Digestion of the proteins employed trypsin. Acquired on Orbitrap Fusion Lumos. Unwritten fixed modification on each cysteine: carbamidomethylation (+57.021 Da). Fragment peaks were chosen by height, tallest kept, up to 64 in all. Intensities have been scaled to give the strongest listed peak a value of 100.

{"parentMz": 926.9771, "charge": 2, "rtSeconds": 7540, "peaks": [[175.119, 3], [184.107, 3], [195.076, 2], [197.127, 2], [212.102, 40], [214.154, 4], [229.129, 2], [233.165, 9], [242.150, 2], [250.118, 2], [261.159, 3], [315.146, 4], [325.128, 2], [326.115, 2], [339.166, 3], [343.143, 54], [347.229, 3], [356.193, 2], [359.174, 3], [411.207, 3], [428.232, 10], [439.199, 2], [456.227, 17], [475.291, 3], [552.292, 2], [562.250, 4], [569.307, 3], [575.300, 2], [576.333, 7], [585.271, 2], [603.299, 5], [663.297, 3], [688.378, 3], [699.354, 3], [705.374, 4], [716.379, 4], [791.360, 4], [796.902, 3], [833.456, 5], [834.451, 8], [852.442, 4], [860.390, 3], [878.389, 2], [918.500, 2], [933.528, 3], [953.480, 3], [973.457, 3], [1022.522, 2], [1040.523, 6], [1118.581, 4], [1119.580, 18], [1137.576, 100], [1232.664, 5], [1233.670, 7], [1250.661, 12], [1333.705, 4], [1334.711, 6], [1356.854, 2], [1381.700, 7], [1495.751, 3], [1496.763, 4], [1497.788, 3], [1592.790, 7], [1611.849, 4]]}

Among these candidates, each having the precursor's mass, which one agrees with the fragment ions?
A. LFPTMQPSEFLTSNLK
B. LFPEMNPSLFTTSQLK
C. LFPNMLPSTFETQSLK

Option C. In terms of matched b and y ions, the counts are 4 for A, 6 for B and 16 for C.

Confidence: confident
Identified fragments:
347.229,y3
475.291,y4
576.333,y5
705.374,y6
852.442,y7
953.480,y8
1040.523,y9
1137.576,y10
1250.661,y11
1381.700,y12
1495.751,y13
1592.790,y14
796.902,y14²⁺
261.159,b2
603.299,b5
716.379,b6
1022.522,y9-H2O
1119.580,y10-H2O
1232.664,y11-H2O
699.354,b6-NH3
233.165,a2
575.300,a5
184.107,int. PN-CO
212.102,int. PN
343.143,int. PNM
359.174,int. NML
456.227,int. PNML
562.250,int. PSTFE
663.297,int. PSTFET
1233.670,y11-H2O+i
1496.763,y13+i